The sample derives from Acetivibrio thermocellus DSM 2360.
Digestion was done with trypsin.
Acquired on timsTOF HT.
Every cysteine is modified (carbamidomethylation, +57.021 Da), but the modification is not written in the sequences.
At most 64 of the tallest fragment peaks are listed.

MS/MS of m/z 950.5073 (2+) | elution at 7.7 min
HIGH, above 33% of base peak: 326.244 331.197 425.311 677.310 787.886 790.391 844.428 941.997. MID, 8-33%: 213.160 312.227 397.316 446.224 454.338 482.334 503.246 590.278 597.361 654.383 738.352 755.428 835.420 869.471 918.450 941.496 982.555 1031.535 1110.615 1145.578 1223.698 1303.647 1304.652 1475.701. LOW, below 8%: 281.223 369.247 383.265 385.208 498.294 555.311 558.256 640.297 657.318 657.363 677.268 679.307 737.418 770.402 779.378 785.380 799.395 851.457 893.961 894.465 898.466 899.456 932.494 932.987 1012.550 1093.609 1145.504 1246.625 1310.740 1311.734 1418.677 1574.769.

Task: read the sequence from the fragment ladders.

With m/z 950.5073 and charge 2+, the precursor has a neutral mass of 1899.000 Da.

y ladder (C-terminus first), start = water + proton (19.018):
y(n) 331.197: +312.179 = a gap, left open
y(n) 446.224: +115.027 = D
y(n) 503.246: +57.022 = G
y(n) 590.278: +87.032 = S
y(n) 677.310: +87.032 = S
y(n) 790.391: +113.081 = L/I
y(n) 918.450: +128.059 = Q
y(n) 1031.535: +113.085 = L/I
y(n) 1145.578: +114.043 = N
y(n) 1246.625: +101.047 = T
y(n) 1303.647: +57.022 = G
y(n) 1418.677: +115.030 = D
y(n) 1475.701: +57.024 = G
y(n) 1574.769: +99.068 = V
MH+ exceeds the last y ion by 325.24, corresponding to a gap, left open

We read the b series from the N-terminus, starting from a proton (1.007):
b2 213.160: +212.153 = a gap (could be L/I + V, in either order)
b3 326.244: +113.084 = L/I
b4 425.311: +99.067 = V
b5 482.334: +57.023 = G
b6 597.361: +115.027 = D
b7 654.383: +57.022 = G
b8 755.428: +101.045 = T
b9 869.471: +114.043 = N
b10 982.555: +113.084 = L/I
b11 1110.615: +128.060 = Q
b12 1223.698: +113.083 = L/I
b13 1310.740: +87.042 = S

Partial sequence: <212.153>LVGDGTNLQLSSGD<312.179>. L = Leu or Ile.

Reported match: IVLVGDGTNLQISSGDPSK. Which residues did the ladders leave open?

Gap 212.153 -> IV (212.152)
Gap 312.179 -> PSK (312.180)
Its calculated mass is 1898.995 Da, and the precursor gives 1899.000.

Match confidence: very high
Ions assigned: 213.160: b2 | 312.227: internal VLV | 326.244: b3 | 331.197: y3 | 369.247: internal VLVG | 385.208: internal LVGD | 397.316: a4 | 425.311: b4 | 446.224: y4 | 454.338: a5 | 482.334: b5 | 503.246: y5 | 590.278: y6 | 597.361: b6 | 654.383: b7 | 677.310: y7 | 737.418: b8-18 | 738.352: y15^2 | 755.428: b8 | 779.378: y16-17^2 | 787.886: y16^2 | 790.391: y8 | 835.420: y17-18^2 | 844.428: y17^2 | 851.457: b9-18 | 869.471: b9 | 893.961: y18^2 | 894.465: y18^2+i | 918.450: y9 | 941.496: parent-18^2 | 941.997: parent-17^2 | 982.555: b10 | 1031.535: y10 | 1110.615: b11 | 1145.578: y11 | 1223.698: b12 | 1246.625: y12 | 1303.647: y13 | 1304.652: y13+i | 1310.740: b13 | 1311.734: b13+i | 1418.677: y14 | 1475.701: y15 | 1574.769: y16